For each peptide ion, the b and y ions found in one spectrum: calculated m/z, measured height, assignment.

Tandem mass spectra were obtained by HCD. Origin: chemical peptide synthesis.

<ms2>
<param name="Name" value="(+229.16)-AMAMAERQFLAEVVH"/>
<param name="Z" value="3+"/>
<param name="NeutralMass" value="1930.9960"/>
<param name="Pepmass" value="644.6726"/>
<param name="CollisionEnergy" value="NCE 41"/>
<mz>156.08 255.15 301.21 432.25 495.76 503.28 559.79 633.32 634.33 689.86 705.36 725.38 789.90 834.41 839.44</mz>
<h>100 10 10 6 4 7 3 7 9 9 4 11 21 3 2</h>
<label>"y1" "y2" "b1" "b2" "b7++" "b3" "b8++" "b9++" "b4" "b10++" "b5" "b11++" "b12++" "b6" "b13++"</label>
</ms2>

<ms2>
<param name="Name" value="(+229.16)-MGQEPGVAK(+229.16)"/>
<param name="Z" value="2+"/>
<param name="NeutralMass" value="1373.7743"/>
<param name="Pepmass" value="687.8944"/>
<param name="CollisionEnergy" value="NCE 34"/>
<mz>361.21 376.28 418.23 447.31 546.29 546.38 603.40 675.33 700.46 772.39 829.50 928.48 957.56 999.51 1014.58</mz>
<h>25 27 11 22 22 4 5 83 100 3 10 12 5 15 21</h>
<label>"b1" "y1" "b2" "y2" "b3" "y3" "y4" "b4" "y5" "b5" "y6" "b7" "y7" "b8" "y8"</label>
</ms2>

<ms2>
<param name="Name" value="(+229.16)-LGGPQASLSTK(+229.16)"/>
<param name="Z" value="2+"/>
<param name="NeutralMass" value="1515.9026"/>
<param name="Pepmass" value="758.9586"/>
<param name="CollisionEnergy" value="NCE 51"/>
<mz>343.25 376.28 400.28 457.30 477.32 554.35 564.36 677.44 682.41 753.45 764.47 835.51 840.48 953.56</mz>
<h>100 46 97 90 18 8 21 5 41 13 5 2 7 1</h>
<label>"b1" "y1" "b2" "b3" "y2" "b4" "y3" "y4" "b5" "b6" "y5" "y6" "b7" "b8"</label>
</ms2>

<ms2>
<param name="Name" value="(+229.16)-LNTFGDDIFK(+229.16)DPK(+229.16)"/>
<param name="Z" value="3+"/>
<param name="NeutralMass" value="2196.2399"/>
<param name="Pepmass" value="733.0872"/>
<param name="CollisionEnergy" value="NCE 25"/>
<mz>343.25 376.28 457.30 473.33 546.84 558.34 588.36 603.39 660.90 705.41 718.41 746.92 805.45 820.46 862.97 870.98 877.46 928.00 992.49 1105.57</mz>
<h>7 2 2 79 3 2 3 27 16 2 4 2 7 2 100 2 7 6 12 1</h>
<label>"b1" "y1" "b2" "y2" "y5++" "b3" "y3" "y6++" "y7++" "b4" "y8++" "y9++" "b10++" "y10++" "b11++" "y11++" "b6" "y12++" "b7" "b8"</label>
</ms2>

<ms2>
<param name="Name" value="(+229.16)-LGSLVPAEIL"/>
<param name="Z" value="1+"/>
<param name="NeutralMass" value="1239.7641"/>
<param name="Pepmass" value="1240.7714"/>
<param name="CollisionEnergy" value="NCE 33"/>
<mz>245.19 343.25 400.28 487.31 542.32 600.39 699.46 796.51 867.55 996.59 1109.68</mz>
<h>1 11 8 35 8 100 96 1 4 7 1</h>
<label>"y2" "b1" "b2" "b3" "y5" "b4" "b5" "b6" "b7" "b8" "b9"</label>
</ms2>

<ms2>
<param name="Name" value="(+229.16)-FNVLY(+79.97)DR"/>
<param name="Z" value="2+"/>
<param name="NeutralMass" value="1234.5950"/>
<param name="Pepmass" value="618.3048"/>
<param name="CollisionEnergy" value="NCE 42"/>
<mz>175.12 290.15 377.24 491.28 533.18 590.35 646.26 703.43 745.33 859.37 946.46</mz>
<h>100 8 21 57 9 49 11 23 8 12 3</h>
<label>"y1" "y2" "b1" "b2" "y3" "b3" "y4" "b4" "y5" "y6" "b5"</label>
</ms2>

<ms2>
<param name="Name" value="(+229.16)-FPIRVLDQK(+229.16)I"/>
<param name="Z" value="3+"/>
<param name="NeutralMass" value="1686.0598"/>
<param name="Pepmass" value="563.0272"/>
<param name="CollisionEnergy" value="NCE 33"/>
<mz>377.24 535.83 617.42 655.92</mz>
<h>14 100 43 29</h>
<label>"b1" "b7++" "y3" "y9++"</label>
</ms2>

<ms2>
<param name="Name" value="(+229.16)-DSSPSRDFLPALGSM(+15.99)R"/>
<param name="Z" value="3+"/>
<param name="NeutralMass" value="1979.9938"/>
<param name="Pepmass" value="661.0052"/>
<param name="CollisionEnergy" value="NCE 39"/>
<mz>175.12 345.20 374.19 430.23 430.74 432.23 466.21 487.74 519.26 561.27 561.78 579.29 616.31 617.82 650.33 666.34 701.86 703.35 747.38 758.40 786.91 818.91 830.43 1234.63</mz>
<h>54 38 8 23 8 8 5 95 56 31 8 3 5 59 5 33 77 13 10 26 100 5 23 8</h>
<label>"y1" "b1" "y7++" "b6++" "y8++" "b2" "y4" "b7++" "b3" "b8++" "y10++" "y5" "b4" "b9++" "y6" "b10++" "b11++" "b5" "y7" "b12++" "b13++" "y15++" "b14++" "b9"</label>
</ms2>

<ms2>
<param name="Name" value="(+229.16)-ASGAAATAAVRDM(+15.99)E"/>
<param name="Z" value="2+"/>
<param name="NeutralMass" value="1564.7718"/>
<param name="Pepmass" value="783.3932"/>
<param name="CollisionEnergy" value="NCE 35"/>
<mz>148.06 295.10 301.21 388.24 410.12 445.26 516.30 566.22 578.84 587.34 636.35 658.37 709.87 759.42 807.37 830.46 901.49 908.41 979.45 1000.56 1050.49 1121.53 1178.55 1265.58</mz>
<h>3 4 66 32 5 21 34 4 42 40 100 31 15 26 5 27 38 6 8 18 7 2 6 9</h>
<label>"y1" "y2" "b1" "b2" "y3" "b3" "b4" "y4" "b11++" "b5" "b12++" "b6" "b13++" "b7" "y7" "b8" "b9" "y8" "y9" "b10" "y10" "y11" "y12" "y13"</label>
</ms2>

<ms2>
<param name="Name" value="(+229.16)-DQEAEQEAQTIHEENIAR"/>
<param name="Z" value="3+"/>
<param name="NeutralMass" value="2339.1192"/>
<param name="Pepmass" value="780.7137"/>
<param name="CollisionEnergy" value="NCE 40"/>
<mz>175.12 246.16 345.20 434.72 473.26 602.30 673.34 731.37 802.38 868.43 930.44 981.51 1059.48 1082.56 1130.52 1210.62 1258.57 1281.65 1359.62</mz>
<h>69 12 27 20 31 100 78 52 76 52 39 19 33 20 14 10 6 7 4</h>
<label>"y1" "y2" "b1" "y7++" "b2" "b3" "b4" "y6" "b5" "y7" "b6" "y8" "b7" "y9" "b8" "y10" "b9" "y11" "b10"</label>
</ms2>